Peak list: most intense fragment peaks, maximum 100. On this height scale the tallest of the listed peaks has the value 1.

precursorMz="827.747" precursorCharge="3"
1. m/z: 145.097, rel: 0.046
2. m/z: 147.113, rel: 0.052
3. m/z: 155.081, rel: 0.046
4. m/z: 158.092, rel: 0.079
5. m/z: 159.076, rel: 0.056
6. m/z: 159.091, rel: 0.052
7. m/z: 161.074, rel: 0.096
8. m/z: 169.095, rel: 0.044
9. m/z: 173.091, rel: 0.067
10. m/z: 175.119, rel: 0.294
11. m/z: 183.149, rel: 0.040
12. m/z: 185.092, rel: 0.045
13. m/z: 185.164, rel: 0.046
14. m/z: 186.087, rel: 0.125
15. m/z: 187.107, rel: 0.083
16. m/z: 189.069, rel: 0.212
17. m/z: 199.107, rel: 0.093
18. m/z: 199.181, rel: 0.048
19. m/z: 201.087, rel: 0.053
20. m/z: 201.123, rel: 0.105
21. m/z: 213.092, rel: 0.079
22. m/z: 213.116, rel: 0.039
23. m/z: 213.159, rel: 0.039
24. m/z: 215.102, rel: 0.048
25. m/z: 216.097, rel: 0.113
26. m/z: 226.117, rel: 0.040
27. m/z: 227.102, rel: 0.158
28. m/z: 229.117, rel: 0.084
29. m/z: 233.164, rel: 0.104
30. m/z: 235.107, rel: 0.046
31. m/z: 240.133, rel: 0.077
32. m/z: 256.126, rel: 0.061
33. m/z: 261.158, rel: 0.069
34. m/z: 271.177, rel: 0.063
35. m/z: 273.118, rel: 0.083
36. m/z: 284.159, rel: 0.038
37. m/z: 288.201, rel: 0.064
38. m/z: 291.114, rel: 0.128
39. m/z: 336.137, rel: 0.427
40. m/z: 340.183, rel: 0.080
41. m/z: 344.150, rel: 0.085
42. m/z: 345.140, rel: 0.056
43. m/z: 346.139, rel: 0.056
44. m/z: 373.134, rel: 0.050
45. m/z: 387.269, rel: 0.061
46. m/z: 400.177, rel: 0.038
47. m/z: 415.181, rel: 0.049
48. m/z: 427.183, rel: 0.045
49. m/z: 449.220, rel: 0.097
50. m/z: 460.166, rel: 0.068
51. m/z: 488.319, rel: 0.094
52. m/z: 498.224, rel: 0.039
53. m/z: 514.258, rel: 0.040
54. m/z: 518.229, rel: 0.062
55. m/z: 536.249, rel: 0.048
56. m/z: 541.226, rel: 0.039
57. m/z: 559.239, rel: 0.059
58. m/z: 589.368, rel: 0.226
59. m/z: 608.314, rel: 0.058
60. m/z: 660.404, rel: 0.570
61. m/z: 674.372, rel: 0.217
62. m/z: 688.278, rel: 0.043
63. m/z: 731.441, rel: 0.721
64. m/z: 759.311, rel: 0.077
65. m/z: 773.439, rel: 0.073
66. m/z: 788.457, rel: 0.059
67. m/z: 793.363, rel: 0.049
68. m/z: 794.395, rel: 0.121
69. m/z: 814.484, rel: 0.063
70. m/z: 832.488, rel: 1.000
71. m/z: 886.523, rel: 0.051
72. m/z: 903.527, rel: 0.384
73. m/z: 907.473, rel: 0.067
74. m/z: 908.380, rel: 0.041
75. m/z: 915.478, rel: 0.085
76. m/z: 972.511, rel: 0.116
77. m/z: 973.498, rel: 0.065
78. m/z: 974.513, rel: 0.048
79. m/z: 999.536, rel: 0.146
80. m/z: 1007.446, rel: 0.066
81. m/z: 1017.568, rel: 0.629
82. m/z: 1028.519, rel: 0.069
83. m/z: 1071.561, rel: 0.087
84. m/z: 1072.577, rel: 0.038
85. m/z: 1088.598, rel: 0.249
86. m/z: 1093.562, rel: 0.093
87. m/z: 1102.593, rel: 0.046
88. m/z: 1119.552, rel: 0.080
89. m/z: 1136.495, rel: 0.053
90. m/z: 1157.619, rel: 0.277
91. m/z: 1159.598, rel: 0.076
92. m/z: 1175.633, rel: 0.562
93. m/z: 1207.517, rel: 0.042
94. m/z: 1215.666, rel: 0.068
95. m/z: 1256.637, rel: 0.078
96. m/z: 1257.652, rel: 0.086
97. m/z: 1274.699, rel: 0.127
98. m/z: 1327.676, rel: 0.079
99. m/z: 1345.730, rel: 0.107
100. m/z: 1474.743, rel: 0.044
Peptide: GMFLSQEDVEAVSANATAATTVLR [0.99]
Share of listed intensity explained: 71% | Backbone bonds with an ion: 21 of 23 | Precursor neutral mass: 2480.219 Da | Residues whose order the peaks leave open: G1-M2, Q6-E7
Identified fragments: y1 at 175.119, y2 at 288.201, y3 at 387.269, y4 at 488.319, y5 at 589.368, y6 at 660.404, y7 at 731.441, y8 at 832.488, y9 at 903.527, y10 at 1017.568, y11 at 1088.598, y12 at 1175.633, y13 at 1274.699, y14 at 1345.730, y19++ at 973.498, b2 at 189.069, b3 at 336.137, b4 at 449.220, b5 at 536.249, b7 at 793.363, b8 at 908.380, b9 at 1007.446, b10 at 1136.495, b11 at 1207.517, y1-NH3 at 158.092, y2-NH3 at 271.177, y8-H2O at 814.484, y11-NH3 at 1071.561, y12-H2O at 1157.619, a2 at 161.074, internal AT-CO at 145.097, internal AT-H2O at 155.081, internal SA at 159.076, internal VS-H2O at 169.095, internal AT at 173.091, internal VL-CO at 185.164, internal AN at 186.087, internal VS at 187.107, internal EA at 201.087, internal LS at 201.123, internal VL at 213.159, internal DV at 215.102, internal SQ at 216.097, internal VE at 229.117, internal FL-CO at 233.164, internal FL at 261.158, internal SAN at 273.118, internal SQE at 345.140, internal QED at 373.134, internal DVEA at 415.181, internal SQED at 460.166

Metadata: Species of origin: Homo sapiens. Experimental condition: material: cells; extract: streptavidin pull-down of biotinylated proteins. The protease used was trypsin. The instrument used was Q Exactive HF. Multiply charged fragments may be listed at their singly charged m/z, since the data were charge-deconvoluted.